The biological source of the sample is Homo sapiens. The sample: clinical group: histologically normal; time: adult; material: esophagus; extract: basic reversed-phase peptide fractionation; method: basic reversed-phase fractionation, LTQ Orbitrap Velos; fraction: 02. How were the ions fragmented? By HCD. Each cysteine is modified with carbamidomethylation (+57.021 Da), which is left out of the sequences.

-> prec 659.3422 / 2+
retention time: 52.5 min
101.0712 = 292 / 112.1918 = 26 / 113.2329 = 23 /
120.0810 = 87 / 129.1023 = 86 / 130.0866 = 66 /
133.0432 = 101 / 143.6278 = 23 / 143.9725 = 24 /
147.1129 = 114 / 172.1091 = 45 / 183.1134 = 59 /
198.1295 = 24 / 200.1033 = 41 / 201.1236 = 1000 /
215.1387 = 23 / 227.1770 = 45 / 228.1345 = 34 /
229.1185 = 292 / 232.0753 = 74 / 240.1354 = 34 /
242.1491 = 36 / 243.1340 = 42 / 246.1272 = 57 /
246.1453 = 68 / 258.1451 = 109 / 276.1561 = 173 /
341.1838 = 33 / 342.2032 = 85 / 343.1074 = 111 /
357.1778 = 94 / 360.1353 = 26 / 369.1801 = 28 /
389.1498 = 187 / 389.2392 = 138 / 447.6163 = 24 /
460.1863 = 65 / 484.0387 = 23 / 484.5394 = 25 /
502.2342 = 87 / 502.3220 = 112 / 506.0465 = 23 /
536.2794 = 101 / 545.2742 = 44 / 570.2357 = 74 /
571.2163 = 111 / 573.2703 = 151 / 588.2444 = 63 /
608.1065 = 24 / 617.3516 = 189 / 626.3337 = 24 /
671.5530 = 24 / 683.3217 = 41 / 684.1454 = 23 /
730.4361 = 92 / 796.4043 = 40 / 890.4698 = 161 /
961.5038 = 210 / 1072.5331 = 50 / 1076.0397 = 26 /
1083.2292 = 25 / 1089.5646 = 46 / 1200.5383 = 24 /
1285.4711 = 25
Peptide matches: {"DLQACIDLIEK": 0.99}
Modifications: only the fixed ones | Error: +4.0 ppm | Share of listed intensity explained: 79% | Neutral mass: 1316.670 Da | Residues whose order the peaks leave open: D1-L2
Marked peaks: 101.0712 [Imm-Q] | 129.1023 [y1-18] | 130.0866 [y1-17] | 133.0432 [Imm-C(cam)] | 147.1129 [y1] | 172.1091 [int(QA-28)] | 200.1033 [int(QA)] | 201.1236 [a2] | 215.1387 [int(IE-28)] | 227.1770 [int(LI)] | 229.1185 [b2] | 232.0753 [int(AC)] | 242.1491 [int(LQ)] | 243.1340 [int(IE)] | 258.1451 [y2-18] | 276.1561 [y2] | 342.2032 [int(IDL)] | 357.1778 [b3] | 360.1353 [int(QAC)] | 389.1498 [int(CID)] | 389.2392 [y3] | 460.1863 [int(ACID)] | 502.2342 [int(CIDL)] | 502.3220 [y4] | 536.2794 [y9-18^2] | 570.2357 [b5-18] | 571.2163 [b5-17] | 588.2444 [b5] | 617.3516 [y5] | 683.3217 [b6-18] | 730.4361 [y6] | 890.4698 [y7] | 961.5038 [y8] | 1072.5331 [y9-17] | 1089.5646 [y9]